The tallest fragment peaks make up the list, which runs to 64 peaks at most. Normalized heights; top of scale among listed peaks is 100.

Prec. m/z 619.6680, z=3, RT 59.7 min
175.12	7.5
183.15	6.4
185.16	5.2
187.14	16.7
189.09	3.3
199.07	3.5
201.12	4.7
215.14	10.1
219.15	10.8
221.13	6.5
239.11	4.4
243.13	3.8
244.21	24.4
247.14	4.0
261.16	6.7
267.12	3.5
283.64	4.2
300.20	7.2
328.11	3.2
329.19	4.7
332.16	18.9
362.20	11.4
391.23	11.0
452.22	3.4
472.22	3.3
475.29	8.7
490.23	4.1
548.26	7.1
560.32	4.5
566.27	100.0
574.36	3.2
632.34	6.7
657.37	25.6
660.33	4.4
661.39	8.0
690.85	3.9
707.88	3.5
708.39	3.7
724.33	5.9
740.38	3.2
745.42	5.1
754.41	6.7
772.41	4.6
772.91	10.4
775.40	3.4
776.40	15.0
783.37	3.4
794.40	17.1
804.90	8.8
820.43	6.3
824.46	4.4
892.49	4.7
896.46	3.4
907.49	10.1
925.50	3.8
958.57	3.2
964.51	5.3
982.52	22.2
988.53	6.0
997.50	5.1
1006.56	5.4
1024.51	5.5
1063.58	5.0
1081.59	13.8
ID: HTVGGNPLVGTYSVITNK [0.99]
Mass error: +1.6 ppm; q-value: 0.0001; Protein: Eukaryotic translation initiation factor 6 (EIF6, C4M2Q1); Residues: 139-156; Organism: Entamoeba histolytica; Order taken from the database: H1-T2, V3-G5, N17-K18
Peak annotations: 566.27 = b6, 982.52 = y9, 332.16 = b7 2+, 187.14 = internal IT-CO, 776.40 = b8, 1081.59 = y10, 362.20 = y3, 215.14 = internal IT, 907.49 = y8-H2O, 475.29 = y4, 661.39 = y6, 548.26 = b6-H2O, 261.16 = y2, 964.51 = y9-H2O, 1063.58 = y10-H2O, 201.12 = internal TV, 824.46 = y7, 239.11 = b2, 283.64 = b6 2+, 925.50 = y8, 452.22 = b5, 574.36 = y5

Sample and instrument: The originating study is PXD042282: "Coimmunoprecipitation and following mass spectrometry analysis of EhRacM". Species: Entamoeba histolytica HM-1:IMSS. Sample conditions: strain: HM-1:IMSS; material: trophozoites; genotype: empty vector (pEhEx-HA mock); treatment: DSP crosslinking; medium: BIS medium; extract: anti-HA co-immunoprecipitation eluate. Protein cleavage by trypsin. Acquisition instrument: Orbitrap Fusion Lumos.